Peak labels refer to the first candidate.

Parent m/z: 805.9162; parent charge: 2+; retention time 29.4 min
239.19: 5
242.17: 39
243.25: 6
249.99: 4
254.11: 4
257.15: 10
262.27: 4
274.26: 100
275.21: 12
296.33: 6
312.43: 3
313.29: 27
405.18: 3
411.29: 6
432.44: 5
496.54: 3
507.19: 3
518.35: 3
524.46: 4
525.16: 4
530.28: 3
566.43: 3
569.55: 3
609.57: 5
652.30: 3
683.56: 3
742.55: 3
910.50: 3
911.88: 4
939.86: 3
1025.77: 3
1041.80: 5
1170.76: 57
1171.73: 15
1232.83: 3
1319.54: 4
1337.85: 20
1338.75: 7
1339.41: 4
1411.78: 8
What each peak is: 257.15 y2-NH3 | 274.26 y2 | 296.33 b3-NH3 | 313.29 b3 | 683.56 b6-H2O | 910.50 y7 | 1170.76 y9 | 1171.73 y9 isotope | 1337.85 b11 | 1338.75 b11 isotope | 1411.78 y11
Possible identities:
#1 AQLKPYEQTYDVR, 98%
Calculated monoisotopic mass: 1609.8100 Da; Backbone bonds with an ion: 5 of 12; Source protein: Sperm-associated microtubule inner protein 5 (Spmip5, Q9CQT6); Observed mass: 1609.818 Da

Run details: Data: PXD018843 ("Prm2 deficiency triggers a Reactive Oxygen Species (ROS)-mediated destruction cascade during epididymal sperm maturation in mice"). The biological material was derived from Mus musculus. Digestion protease: trypsin. Spectra were recorded on LTQ Orbitrap Elite using CID fragmentation. Fragments were measured at unit resolution, so match them within 0.5 m/z.